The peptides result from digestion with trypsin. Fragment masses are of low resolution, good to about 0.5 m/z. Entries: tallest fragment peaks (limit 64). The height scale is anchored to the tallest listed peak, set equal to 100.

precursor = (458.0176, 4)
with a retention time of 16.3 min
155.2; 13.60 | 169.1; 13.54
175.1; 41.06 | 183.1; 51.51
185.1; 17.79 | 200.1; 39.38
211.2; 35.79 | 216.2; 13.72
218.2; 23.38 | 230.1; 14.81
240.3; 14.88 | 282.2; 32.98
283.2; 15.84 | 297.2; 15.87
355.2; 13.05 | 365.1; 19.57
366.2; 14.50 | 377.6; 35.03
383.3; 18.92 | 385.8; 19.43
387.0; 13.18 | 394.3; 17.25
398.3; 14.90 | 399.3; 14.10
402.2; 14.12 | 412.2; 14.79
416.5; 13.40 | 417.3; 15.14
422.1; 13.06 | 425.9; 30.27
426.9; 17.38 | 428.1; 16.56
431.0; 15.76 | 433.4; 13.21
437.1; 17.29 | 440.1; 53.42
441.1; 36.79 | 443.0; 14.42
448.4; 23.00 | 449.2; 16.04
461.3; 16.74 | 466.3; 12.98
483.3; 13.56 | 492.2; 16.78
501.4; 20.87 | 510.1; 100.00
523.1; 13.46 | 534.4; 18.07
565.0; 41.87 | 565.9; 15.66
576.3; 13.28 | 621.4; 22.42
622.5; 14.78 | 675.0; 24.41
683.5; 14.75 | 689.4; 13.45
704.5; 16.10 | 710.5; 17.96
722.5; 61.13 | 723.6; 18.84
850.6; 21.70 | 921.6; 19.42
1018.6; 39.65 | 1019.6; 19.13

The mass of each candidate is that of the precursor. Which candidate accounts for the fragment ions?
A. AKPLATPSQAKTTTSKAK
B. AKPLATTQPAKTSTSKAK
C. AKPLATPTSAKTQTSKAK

Option B, AKPLATTQPAKTSTSKAK.

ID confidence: almost certain
Labelled peaks: [(183.1, "b2-NH3"), (200.1, "b2"), (218.2, "y2"), (297.2, "b3"), (425.9, "y8++"), (433.4, "y4"), (461.3, "y9++"), (510.1, "y10++"), (534.4, "y5"), (565.0, "y11-H2O++"), (621.4, "y6"), (675.0, "y13++"), (683.5, "b7"), (704.5, "y7-H2O"), (710.5, "y14++"), (722.5, "y7"), (723.6, "y7 13C"), (850.6, "y8"), (921.6, "y9"), (1018.6, "y10"), (1019.6, "y10 13C")]